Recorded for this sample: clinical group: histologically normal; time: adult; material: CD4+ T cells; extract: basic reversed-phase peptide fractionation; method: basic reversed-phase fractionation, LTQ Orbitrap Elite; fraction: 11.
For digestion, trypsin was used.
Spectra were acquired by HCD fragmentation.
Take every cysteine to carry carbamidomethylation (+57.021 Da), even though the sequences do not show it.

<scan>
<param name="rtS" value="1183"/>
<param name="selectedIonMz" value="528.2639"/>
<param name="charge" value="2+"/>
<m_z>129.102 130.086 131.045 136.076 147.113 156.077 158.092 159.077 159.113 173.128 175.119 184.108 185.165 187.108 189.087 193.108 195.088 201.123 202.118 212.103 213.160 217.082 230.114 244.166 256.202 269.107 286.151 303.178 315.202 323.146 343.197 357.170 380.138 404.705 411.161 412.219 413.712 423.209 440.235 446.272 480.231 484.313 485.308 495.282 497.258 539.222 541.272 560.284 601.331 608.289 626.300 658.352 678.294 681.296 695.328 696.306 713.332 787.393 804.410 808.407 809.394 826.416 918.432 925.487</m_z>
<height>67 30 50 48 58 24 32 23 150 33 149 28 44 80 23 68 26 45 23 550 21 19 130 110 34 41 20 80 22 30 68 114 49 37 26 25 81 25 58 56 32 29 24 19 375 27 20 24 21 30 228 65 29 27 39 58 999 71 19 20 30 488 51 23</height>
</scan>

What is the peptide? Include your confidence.
[Carbamyl]-SVLSEGHQR, 0.99

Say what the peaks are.
175.119 -> y1, 303.178 -> y2, 440.235 -> y3, 497.258 -> y4, 626.300 -> y5, 713.332 -> y6, 357.170 -> y6^2+, 826.416 -> y7, 413.712 -> y7^2+, 925.487 -> y8, 131.045 -> b1, 230.114 -> b2, 343.197 -> b3, 158.092 -> y1-17, 286.151 -> y2-17, 423.209 -> y3-17, 480.231 -> y4-17, 608.289 -> y5-18, 695.328 -> y6-18, 696.306 -> y6-17, 808.407 -> y7-18, 809.394 -> y7-17, 404.705 -> y7-18^2+, 212.103 -> b2-18, 412.219 -> b4-18, 202.118 -> a2, 315.202 -> a3, 173.128 -> LS-28 internal, 185.165 -> VL-28 internal, 189.087 -> SE-28 internal, 195.088 -> GH internal, 201.123 -> LS internal, 213.160 -> VL internal, 217.082 -> SE internal, 323.146 -> GHQ internal, 411.161 -> SEGH internal